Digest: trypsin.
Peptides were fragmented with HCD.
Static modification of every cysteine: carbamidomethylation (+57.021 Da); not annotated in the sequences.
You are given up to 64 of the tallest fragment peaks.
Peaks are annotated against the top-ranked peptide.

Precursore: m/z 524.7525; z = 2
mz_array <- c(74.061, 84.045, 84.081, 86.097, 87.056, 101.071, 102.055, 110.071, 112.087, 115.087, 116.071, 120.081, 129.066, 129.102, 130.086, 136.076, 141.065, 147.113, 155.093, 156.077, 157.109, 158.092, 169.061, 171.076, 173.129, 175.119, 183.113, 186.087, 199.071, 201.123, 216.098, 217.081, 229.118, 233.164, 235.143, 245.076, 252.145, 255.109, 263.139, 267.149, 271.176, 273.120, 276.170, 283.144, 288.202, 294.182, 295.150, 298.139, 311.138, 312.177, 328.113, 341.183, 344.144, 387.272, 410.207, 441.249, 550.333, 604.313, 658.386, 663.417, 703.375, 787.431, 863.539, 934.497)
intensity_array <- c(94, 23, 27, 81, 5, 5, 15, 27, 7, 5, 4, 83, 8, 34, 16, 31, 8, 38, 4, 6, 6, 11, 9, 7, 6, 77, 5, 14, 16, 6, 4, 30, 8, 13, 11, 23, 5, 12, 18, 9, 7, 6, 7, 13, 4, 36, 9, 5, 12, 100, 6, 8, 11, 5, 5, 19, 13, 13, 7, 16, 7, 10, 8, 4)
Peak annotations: y1 +K (147.113), y2 +F (294.182), y3 +F (441.249), y4 +Y (604.313), y5 +V (703.375), b2 +TN(+0.98) (217.081), y1-H2O (129.102), y1-NH3 (130.086), y2-H2O (276.170), b2-H2O (199.071), b3-H2O (328.113), a1 (74.061), internal N(+0.98)EV (344.144), internal VYF (410.207), immonium E-H2O (84.045), immonium K-NH3 (84.081), immonium E (102.055), immonium F (120.081), immonium Y (136.076)
Peptide candidates:
1. TN(+0.98)EVYFFK 0.99
PTMs: deamidation on N2
Precursor error: -0.8 ppm
Intensity explained: 45%
Cleavages seen: 6 of 7
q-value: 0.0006
Precursor neutral mass: 1047.490 Da
Order not fixed by the main ion series: T1-N2